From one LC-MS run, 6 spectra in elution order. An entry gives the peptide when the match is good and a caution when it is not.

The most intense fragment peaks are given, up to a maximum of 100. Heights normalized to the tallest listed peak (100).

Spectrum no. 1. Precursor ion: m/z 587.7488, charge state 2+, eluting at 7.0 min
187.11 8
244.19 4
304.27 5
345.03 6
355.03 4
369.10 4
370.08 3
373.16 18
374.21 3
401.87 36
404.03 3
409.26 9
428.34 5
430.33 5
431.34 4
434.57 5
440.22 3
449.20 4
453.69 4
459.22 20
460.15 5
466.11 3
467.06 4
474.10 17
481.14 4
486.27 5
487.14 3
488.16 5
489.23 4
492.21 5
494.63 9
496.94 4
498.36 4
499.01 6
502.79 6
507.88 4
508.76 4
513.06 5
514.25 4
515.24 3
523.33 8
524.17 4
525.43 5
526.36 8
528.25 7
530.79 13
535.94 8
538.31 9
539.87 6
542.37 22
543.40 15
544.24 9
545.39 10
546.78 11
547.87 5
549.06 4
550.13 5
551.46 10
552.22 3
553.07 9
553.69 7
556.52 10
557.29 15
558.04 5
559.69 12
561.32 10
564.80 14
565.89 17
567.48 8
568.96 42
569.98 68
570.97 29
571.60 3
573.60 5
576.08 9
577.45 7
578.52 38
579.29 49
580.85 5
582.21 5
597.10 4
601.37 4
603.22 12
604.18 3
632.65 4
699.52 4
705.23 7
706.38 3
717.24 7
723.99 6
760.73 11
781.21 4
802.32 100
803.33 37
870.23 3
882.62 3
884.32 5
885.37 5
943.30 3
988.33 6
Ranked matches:
* GEGEPC[+57.0215]GGGAAGR - almost certain
Theoretical neutral mass: 1173.4833 Da
Error: -0.2 ppm
Intensity explained: 26%
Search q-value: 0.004
Protein match: Insulin-like growth factor-binding protein 7 (Igfbp7, Q61581)
Measured neutral mass: 1173.483 Da
What each peak is:
802.32: y9
578.52: prec-H2O++
803.33: y9 isotope
401.87: y9++
373.16: b4
545.39: y7
187.11: b2
528.25: y7-NH3
244.19: b3
943.30: b11

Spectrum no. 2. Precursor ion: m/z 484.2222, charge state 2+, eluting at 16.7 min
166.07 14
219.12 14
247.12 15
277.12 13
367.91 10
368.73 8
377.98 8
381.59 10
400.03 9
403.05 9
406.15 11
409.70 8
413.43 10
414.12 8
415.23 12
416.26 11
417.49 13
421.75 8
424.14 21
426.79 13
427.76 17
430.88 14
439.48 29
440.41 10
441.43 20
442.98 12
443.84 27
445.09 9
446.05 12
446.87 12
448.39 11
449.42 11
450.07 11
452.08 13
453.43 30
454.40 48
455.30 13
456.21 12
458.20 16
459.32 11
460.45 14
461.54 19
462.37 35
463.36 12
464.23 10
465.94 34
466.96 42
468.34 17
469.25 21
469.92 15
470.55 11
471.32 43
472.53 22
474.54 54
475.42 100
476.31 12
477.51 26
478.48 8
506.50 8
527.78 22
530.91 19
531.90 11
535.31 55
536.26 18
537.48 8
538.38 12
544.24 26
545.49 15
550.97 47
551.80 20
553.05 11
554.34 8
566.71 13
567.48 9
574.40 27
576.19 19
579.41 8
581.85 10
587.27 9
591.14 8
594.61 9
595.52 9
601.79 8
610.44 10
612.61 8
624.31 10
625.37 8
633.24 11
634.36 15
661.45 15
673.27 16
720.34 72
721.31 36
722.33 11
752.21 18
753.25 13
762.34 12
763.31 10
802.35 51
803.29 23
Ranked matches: not identified
Measured neutral mass: 966.430 Da

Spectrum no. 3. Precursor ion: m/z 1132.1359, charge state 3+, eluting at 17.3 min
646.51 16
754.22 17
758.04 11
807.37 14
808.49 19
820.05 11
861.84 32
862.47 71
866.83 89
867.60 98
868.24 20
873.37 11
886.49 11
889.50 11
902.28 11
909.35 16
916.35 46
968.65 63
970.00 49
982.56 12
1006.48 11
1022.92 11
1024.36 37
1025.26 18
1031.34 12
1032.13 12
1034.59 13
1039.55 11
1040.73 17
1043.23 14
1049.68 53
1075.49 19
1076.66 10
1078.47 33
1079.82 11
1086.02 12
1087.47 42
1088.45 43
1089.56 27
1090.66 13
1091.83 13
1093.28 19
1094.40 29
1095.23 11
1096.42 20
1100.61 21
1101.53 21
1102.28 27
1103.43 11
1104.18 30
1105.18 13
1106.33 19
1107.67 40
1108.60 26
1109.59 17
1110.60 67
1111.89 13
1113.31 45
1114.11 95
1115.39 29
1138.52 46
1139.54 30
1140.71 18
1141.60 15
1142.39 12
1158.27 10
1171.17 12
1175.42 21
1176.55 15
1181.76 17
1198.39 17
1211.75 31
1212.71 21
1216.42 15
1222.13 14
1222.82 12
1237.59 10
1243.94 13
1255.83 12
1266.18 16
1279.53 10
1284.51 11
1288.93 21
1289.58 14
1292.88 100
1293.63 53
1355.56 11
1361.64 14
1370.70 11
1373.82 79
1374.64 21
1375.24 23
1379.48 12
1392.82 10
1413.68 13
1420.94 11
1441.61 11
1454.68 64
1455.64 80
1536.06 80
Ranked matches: no confident match
Measured neutral mass: 3393.386 Da

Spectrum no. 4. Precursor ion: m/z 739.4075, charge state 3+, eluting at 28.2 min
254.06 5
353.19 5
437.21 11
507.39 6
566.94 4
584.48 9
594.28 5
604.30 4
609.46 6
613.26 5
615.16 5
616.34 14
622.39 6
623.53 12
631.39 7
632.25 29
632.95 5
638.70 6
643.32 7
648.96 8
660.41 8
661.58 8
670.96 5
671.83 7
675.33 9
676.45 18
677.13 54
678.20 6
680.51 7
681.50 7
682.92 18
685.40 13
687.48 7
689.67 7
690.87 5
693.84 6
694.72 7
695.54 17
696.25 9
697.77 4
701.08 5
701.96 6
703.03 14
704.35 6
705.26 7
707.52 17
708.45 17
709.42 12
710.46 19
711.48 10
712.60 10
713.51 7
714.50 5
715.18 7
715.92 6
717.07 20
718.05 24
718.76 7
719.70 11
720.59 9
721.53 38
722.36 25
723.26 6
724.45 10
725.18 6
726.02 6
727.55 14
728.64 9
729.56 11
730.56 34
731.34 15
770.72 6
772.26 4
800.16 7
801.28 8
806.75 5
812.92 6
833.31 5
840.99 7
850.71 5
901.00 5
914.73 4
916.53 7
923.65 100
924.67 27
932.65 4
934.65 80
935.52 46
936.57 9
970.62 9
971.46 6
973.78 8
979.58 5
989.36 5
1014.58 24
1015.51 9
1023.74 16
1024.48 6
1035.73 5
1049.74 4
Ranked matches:
* VATVPQHATSGPGPADVSKVVAK - highly likely
Theoretical neutral mass: 2215.1961 Da
Error: +2.1 ppm
Intensity explained: 17%
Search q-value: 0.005
Protein match: Filamin-A (Flna, Q8BTM8)
Measured neutral mass: 2215.201 Da
What each peak is:
923.65: y19++
730.56: y7
682.92: y21+++
1023.74: y21++
616.34: y19+++
584.48: y12++
916.53: y9
631.39: y6

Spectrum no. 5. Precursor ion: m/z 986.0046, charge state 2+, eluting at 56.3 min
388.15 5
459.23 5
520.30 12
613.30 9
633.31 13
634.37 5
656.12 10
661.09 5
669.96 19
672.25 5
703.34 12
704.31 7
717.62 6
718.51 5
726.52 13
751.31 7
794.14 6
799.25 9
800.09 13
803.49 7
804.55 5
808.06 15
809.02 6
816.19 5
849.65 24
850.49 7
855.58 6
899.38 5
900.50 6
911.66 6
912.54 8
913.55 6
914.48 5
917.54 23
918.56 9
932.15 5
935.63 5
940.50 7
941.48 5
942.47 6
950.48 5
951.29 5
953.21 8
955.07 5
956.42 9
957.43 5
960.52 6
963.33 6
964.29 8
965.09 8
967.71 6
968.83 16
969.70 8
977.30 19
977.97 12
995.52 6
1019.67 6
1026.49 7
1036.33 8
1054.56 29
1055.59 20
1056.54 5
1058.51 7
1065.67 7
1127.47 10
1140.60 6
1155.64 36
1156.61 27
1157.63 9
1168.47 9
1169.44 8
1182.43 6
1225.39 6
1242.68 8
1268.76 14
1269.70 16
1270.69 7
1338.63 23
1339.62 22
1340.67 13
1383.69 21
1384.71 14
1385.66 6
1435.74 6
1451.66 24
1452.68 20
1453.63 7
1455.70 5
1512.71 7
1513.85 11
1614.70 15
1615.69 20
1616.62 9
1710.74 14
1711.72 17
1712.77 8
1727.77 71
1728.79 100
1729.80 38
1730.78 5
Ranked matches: not identified
Measured neutral mass: 1969.995 Da

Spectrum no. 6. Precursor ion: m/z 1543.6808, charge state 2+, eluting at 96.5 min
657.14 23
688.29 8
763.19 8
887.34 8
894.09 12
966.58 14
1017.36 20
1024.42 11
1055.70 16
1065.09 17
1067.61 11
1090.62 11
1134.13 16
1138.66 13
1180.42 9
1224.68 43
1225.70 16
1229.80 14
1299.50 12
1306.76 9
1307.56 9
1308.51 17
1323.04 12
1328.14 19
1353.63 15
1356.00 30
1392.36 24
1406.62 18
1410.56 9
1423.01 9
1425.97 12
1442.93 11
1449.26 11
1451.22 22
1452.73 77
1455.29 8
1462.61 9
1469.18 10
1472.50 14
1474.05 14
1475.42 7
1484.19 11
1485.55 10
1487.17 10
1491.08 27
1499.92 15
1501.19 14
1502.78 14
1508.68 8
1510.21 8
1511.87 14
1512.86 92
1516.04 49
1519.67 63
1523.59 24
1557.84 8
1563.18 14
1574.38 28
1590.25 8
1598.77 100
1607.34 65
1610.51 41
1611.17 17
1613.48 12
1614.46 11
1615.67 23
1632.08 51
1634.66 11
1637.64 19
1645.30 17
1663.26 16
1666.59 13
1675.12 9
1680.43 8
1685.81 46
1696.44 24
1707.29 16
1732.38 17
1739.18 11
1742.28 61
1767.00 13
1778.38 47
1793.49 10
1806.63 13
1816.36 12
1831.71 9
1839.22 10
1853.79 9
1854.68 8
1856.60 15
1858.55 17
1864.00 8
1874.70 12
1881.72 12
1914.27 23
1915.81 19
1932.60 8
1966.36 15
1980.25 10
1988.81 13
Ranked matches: no confident match
Measured neutral mass: 3085.347 Da

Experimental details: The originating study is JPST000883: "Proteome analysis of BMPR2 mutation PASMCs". The sample analysed here came from Mus musculus. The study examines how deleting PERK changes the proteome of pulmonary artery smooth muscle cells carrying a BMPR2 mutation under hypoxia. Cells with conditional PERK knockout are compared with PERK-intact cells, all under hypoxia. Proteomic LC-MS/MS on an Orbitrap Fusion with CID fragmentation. Recorded for this sample: material: pulmonary artery smooth muscle cells; treatment: hypoxia. Proteins were subjected to digestion with trypsin. Spectrometer: Orbitrap Fusion ETD. Fragment m/z values are accurate only to about 0.5.